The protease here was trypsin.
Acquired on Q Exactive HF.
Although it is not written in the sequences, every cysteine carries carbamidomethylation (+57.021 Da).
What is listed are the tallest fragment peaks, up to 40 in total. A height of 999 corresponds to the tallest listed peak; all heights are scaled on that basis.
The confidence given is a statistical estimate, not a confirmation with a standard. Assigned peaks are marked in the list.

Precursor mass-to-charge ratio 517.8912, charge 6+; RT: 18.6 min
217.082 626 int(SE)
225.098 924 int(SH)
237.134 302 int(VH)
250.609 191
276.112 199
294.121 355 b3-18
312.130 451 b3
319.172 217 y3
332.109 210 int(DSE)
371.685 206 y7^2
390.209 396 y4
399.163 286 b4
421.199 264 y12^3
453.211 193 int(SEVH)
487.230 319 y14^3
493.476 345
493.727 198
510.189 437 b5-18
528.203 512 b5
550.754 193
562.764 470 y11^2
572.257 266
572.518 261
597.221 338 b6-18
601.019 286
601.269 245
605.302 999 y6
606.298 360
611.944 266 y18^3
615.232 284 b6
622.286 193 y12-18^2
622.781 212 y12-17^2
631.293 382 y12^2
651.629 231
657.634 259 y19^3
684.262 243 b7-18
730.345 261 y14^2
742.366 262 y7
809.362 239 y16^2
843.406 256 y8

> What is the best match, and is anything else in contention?
SSHSESSDSEVHSEASPTHSGHTHSQAGSR
Reliability: near certain, 99%

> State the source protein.
Filaggrin-2 (FLG2, Q5D862), residues 2178 to 2207.

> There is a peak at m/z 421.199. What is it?
The signal at m/z 421.199 corresponds to y12^3, namely the last 12 residues (HSGHTHSQAGSR), charge 3+.

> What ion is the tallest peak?
That's y6 at m/z 605.302, in other words the last 6 residues (SQAGSR), charge 1+.

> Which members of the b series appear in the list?
b3, b4, b5 and b6.